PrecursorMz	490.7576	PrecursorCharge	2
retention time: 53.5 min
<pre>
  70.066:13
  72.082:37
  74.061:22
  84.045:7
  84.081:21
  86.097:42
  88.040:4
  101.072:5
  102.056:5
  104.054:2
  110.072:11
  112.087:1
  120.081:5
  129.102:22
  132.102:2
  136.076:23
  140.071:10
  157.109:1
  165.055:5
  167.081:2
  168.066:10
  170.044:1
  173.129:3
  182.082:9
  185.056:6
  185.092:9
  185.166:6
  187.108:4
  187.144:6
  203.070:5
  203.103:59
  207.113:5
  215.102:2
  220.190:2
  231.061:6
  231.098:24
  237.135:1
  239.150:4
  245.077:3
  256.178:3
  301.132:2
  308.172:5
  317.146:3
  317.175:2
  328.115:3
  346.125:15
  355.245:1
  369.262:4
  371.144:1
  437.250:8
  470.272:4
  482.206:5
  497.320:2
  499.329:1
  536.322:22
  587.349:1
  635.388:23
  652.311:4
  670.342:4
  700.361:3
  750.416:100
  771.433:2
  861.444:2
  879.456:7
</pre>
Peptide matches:
1. TEDVVRVY (secure)
Elemental formula: C43H69N11O15
Precursor mass error: +3.2 ppm
Protein: Phosphoacetylglucosamine mutase (PGM3, O95394)
Organism: Homo sapiens
Measured neutral mass: 979.501 Da
What each peak is: 72.082 [imm V] | 74.061 [a1] | 84.045 [imm E-18] | 88.040 [imm D] | 102.056 [imm E] | 112.087 [imm R-17] | 136.076 [imm Y] | 182.082 [y1] | 187.108 [DV-28 internal] | 203.103 [a2] | 215.102 [DV internal] | 231.098 [b2] | 245.077 [ED internal] | 256.178 [VR internal] | 328.115 [b3-18] | 346.125 [b3] | 355.245 [VVR internal] | 437.250 [y3] | 470.272 [DVVR internal] | 536.322 [y4] | 635.388 [y5] | 700.361 [b6] | 750.416 [y6] | 861.444 [y7-18] | 879.456 [y7]

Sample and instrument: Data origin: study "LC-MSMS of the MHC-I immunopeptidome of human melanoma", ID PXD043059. Organism(s): Homo sapiens. The sample: extract: MHC class I immunoprecipitated peptides. The peptides were analyzed without enzymatic digestion. The instrument in this experiment was orbitrap.